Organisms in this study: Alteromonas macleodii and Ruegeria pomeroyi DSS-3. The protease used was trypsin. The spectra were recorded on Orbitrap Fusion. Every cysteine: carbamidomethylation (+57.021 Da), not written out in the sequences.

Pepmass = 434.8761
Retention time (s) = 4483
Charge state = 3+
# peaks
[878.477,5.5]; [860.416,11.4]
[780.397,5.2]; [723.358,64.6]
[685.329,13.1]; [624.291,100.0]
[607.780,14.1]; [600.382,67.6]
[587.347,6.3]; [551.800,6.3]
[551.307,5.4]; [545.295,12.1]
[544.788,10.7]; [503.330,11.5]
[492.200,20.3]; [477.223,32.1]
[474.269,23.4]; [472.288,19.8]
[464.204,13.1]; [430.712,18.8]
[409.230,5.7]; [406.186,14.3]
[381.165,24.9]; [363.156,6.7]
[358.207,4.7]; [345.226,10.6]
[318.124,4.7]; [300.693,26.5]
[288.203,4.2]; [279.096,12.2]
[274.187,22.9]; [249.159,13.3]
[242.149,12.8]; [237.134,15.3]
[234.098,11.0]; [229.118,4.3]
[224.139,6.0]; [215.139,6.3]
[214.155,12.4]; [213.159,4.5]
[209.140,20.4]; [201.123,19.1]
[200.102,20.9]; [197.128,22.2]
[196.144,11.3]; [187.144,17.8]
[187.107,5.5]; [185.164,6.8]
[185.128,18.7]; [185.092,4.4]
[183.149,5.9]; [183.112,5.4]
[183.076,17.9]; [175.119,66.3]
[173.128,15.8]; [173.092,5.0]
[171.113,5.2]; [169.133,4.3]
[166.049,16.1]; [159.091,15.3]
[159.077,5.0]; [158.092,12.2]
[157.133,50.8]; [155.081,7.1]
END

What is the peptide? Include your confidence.
#1 AQGWHVFAACR	0.99

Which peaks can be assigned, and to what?
158.092 y1-NH3; 159.091 immonium W; 175.119 y1; 183.076 b2-NH3; 200.102 b2; 318.124 y2-NH3; 381.165 int GWH; 406.186 y3; 430.712 y7^2; 477.223 y4; 607.780 y10-NH3^2; 624.291 y5; 723.358 y6; 860.416 y7

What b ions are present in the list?
b2.

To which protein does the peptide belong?
Oxidoreductase, short-chain dehydrogenase/reductase family (SPO0724, Q5LVH7, Ruegeria pomeroyi), residues 24 to 34.